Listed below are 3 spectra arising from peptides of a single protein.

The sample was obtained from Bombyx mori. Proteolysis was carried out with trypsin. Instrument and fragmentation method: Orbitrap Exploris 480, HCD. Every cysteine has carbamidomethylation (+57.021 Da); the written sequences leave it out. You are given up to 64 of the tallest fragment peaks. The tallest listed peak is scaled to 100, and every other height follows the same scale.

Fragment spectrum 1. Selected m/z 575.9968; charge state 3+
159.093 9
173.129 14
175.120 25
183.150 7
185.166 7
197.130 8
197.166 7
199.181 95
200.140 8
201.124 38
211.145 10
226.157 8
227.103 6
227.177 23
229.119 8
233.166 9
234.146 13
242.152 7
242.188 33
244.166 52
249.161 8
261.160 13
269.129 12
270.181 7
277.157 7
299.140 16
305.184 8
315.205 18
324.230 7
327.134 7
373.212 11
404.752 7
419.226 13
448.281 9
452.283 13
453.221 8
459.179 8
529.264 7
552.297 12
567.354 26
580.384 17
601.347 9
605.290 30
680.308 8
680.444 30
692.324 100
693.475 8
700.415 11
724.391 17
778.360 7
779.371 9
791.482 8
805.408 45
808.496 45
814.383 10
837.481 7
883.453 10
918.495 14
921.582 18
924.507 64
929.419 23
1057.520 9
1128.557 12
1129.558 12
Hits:
1. DLKPLLQIISGENASK (confidence 99%)
Assignments: 234.15 [y2] | 305.18 [y3] | 419.23 [y4] | 605.29 [y6] | 692.32 [y7] | 805.41 [y8] | 918.50 [y9] | 229.12 [b2] | 567.35 [b5] | 808.50 [b7] | 404.75 [b7^2+] | 921.58 [b8] | 201.12 [a2] | 324.23 [PLL internal]

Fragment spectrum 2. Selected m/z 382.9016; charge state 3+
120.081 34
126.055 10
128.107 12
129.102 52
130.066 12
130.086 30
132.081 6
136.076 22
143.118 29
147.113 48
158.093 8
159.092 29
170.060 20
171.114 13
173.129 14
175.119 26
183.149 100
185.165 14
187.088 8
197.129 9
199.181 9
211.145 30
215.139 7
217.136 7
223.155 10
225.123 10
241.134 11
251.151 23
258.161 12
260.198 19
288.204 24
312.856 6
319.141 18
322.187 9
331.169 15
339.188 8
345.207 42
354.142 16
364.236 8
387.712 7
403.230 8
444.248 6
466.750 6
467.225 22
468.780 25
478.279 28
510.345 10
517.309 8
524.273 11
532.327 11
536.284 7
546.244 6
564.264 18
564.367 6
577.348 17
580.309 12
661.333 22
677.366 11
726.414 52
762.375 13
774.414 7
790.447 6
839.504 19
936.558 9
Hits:
1. IPPITDHILK (confidence 99%)
Assignments: 147.11 [y1] | 260.20 [y2] | 510.35 [y4] | 726.41 [y6] | 839.50 [y7] | 936.56 [y8] | 468.78 [y8^2+] | 312.86 [y8^3+] | 517.31 [y9^2+] | 345.21 [y9^3+] | 211.15 [b2] | 774.41 [b7] | 387.71 [b7^2+] | 444.25 [b8^2+] | 129.10 [y1-18] | 130.09 [y1-17] | 183.15 [a2] | 354.14 [TDH internal] | 364.24 [HIL internal] | 467.23 [ITDH internal] | 524.27 [PPITD internal] | 661.33 [PPITDH internal] | 677.37 [PITDHI internal]

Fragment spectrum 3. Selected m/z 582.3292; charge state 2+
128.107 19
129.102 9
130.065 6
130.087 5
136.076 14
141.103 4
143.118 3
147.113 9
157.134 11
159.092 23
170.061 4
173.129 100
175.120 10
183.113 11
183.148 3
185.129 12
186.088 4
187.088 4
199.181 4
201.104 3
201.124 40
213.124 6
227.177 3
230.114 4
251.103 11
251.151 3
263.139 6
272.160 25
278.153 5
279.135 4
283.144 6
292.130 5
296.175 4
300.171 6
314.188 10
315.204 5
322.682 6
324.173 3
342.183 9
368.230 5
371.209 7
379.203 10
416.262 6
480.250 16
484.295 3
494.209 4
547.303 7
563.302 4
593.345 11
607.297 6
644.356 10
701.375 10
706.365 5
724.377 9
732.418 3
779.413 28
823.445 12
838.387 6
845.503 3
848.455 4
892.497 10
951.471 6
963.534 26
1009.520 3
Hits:
1. SIAIWLTTMK (confidence 99%)
Assignments: 147.11 [y1] | 278.15 [y2] | 379.20 [y3] | 480.25 [y4] | 779.41 [y6] | 892.50 [y7] | 963.53 [y8] | 201.12 [b2] | 272.16 [b3] | 129.10 [y1-18] | 130.09 [y1-17] | 183.11 [b2-18] | 173.13 [a2] | 157.13 [IA-28 internal] | 185.13 [IA internal] | 300.17 [IW internal] | 371.21 [AIW internal] | 484.30 [IAIW internal] | 159.09 [immonium W]
Probably mixed in: DYTQFEDFGPMLQR, 3+, precursor 582.93. Ions: 175.12 [y1] | 416.26 [y3] | 547.30 [y4] | 644.36 [y5] | 701.38 [y6]

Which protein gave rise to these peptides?
Amidase domain-containing protein (A0A8R1WNM2).

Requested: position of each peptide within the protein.
IPPITDHILK (44-53), DLKPLLQIISGENASK (282-297), SIAIWLTTMK (359-368).

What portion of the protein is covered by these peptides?
Sequence coverage is 7% (36 of 529 residues).